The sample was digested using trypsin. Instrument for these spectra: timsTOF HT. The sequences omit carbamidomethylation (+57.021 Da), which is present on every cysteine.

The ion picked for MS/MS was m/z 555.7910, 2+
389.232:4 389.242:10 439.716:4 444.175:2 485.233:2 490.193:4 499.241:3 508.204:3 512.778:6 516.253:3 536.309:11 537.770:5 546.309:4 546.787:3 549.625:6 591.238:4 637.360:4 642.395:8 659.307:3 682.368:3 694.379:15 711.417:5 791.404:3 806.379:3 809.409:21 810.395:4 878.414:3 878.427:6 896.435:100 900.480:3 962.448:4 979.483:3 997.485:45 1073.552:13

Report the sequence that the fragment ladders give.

Since the precursor at m/z 555.7910 has charge 2+, its neutral mass is 1109.567 Da.

y-ion ladder, read starting at the C-terminus, from H2O plus a proton (19.018):
y 389.242: +370.224 = an unassigned stretch
y 536.309: +147.067 = F
y 637.360: +101.051 = T
y 694.379: +57.019 = G
y 809.409: +115.030 = D
y 896.435: +87.026 = S
y 997.485: +101.050 = T
Final y -> MH+: 113.09 = L/I

Together the steps give LTSDGTF<gap 370.224>, with each open stretch written as its mass. Read L as L or I.

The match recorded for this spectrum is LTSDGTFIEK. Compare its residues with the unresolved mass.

The gap of 370.224 is IEK, calculated 370.222.
The whole peptide comes to 1109.560 Da, against 1109.567 measured.

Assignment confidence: 99%
Assignments: 896.435 is y8 | 997.485 is y9 | 809.409 is y7 | 694.379 is y6 | 536.309 is y4 | 389.242 is y3 | 878.427 is y8-18 | 637.360 is y5 | 439.716 is y8-18(2+) | 791.404 is y7-18 | 546.787 is p-18(2+) | 499.241 is y9(2+) | 979.483 is y9-18